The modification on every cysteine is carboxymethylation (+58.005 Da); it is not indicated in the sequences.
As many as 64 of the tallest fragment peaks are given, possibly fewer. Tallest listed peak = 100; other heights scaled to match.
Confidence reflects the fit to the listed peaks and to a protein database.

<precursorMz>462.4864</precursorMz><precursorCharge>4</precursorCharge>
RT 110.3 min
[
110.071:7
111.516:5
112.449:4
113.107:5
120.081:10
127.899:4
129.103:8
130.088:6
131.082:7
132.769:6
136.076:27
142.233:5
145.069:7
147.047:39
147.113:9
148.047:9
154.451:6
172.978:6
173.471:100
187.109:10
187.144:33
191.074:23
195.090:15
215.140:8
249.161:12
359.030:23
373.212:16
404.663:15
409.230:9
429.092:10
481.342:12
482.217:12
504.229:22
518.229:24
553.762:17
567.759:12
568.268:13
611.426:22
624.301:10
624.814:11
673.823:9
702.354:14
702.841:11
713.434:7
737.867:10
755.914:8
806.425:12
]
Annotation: a2 187.14, b4 373.21, y13++ 702.35, y14++ 737.87, y3++ 187.11, y1 147.11, y1-H2O 129.10, b2 215.14, y1-NH3 130.09
Candidates:
1) TLASAGGPDNLVLLNPEK with a calcium ion in place of two protons (+37.947 Da) (unlocalised) (about even)

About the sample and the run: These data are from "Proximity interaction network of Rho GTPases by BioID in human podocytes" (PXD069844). The biological material was derived from Homo sapiens. Sample details: material: immortalized podocytes, streptavidin pulldown; treatment: BioID bait Rac1; genotype: wild type. Proteolysis was carried out with trypsin. Instrument for these spectra: Orbitrap Fusion.